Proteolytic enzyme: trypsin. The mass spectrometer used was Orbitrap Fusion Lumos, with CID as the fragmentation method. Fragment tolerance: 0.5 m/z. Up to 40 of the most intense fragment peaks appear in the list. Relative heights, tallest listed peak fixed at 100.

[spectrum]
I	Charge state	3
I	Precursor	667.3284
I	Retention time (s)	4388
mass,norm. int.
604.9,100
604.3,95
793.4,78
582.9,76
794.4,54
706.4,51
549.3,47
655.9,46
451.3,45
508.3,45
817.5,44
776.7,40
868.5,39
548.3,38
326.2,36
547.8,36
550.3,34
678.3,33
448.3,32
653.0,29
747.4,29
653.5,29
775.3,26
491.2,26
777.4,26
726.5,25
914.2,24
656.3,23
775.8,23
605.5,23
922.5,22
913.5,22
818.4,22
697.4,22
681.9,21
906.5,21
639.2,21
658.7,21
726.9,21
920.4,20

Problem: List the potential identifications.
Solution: (+304.21)-VYSYYNLDETC(+57.02)IR, probability 99%

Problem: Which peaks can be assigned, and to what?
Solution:
604.3	b7 2+
793.4	y6
549.3	y4
817.5	b4
776.7	b10 2+
547.8	b6 2+
678.3	y5
448.3	y3
653.0	b8-H2O 2+
775.3	y6-H2O
726.5	b9 2+
913.5	b12 2+
818.4	b4 13C
906.5	y7